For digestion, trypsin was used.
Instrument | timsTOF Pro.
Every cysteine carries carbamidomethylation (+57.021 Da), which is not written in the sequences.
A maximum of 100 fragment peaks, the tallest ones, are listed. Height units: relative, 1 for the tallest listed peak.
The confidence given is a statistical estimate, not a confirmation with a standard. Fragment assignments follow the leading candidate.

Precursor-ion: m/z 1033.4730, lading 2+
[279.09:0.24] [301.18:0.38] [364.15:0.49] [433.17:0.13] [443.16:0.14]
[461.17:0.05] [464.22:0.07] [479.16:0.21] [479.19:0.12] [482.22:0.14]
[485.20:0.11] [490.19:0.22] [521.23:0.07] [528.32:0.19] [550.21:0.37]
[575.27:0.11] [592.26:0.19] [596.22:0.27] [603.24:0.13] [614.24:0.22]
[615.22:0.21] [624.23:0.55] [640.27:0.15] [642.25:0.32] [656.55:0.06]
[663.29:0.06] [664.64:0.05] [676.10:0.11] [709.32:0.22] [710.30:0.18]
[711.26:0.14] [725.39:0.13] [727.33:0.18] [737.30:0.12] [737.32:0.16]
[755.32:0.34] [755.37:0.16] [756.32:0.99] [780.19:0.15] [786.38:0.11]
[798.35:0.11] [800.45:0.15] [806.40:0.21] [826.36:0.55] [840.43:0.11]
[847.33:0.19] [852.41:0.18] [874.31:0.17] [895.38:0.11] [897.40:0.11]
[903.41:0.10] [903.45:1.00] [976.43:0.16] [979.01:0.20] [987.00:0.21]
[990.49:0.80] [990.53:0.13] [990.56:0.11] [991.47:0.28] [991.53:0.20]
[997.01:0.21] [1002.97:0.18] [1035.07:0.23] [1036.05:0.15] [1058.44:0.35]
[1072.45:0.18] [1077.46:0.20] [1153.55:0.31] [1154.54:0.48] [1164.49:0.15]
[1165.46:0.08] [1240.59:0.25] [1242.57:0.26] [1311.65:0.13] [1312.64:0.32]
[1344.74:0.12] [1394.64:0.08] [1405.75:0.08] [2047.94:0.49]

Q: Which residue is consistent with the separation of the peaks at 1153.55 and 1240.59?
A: Delta = 87.04; match: serine (S) (residue mass 87.03).

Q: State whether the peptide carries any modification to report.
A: No modification to report.

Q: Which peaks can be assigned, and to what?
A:
301.18 y3 +GPK
528.32 y5 +NI
806.40 y7 +YD
903.45 y8 +P
990.49 y9 +S
1153.55 y10 +Y
1240.59 y11 +S
1311.65 y12 +A
364.15 b3 +EAY
642.25 b5 +DY
755.32 b6 +I
826.36 b7 +A
461.17 b4-H2O
624.23 b5-H2O
737.32 b6-H2O
895.38 b8-H2O
1058.44 b9-H2O
614.24 a5
727.33 a6
490.19 int. PYDN

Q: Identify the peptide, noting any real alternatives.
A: EAYDYIASYSPYDNIGPK, 99%